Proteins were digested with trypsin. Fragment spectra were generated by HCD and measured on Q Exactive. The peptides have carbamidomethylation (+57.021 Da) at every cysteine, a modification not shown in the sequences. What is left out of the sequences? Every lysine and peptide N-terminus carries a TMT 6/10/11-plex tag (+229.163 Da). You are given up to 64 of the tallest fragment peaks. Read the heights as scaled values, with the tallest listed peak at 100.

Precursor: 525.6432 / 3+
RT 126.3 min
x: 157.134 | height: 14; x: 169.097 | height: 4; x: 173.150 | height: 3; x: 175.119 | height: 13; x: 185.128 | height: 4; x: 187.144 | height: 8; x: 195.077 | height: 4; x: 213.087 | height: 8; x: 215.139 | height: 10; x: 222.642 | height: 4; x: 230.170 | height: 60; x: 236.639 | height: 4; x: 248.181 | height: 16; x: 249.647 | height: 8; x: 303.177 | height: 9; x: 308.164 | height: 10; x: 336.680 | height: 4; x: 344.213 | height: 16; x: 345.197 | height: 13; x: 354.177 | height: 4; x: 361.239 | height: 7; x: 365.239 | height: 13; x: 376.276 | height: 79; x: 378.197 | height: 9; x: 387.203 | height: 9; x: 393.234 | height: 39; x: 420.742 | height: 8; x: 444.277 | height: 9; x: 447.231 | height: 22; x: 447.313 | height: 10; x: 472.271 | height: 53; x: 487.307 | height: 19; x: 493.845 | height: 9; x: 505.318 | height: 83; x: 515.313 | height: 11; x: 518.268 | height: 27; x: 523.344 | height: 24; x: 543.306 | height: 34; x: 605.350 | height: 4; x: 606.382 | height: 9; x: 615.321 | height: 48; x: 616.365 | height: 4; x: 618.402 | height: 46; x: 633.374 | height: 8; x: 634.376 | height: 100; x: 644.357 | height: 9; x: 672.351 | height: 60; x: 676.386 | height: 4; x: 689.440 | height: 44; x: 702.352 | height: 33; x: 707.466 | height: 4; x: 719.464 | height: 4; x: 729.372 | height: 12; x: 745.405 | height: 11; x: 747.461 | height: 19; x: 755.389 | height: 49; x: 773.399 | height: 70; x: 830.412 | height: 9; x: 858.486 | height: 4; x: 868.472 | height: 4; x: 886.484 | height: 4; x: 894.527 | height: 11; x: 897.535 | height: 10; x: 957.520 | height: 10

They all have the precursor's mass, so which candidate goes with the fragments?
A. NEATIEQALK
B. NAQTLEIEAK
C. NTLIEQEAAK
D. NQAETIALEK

Candidate D.

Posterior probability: 0.99
Fragment matches:
y1: 376.276
y2: 505.318
y3: 618.402
y4: 689.440
b1: 344.213
b2: 472.271
b3: 543.306
b4: 672.351
b5: 773.399
b6: 886.484
b7: 957.520
y2-H2O: 487.307
b5-H2O: 755.389
b6-H2O: 868.472
a2: 444.277
a3: 515.313
a4: 644.357
a5: 745.405
a6: 858.486
int IA-CO: 157.134
int IA: 185.128
int TI-CO: 187.144
int TI: 215.139
cleaved tag: 230.170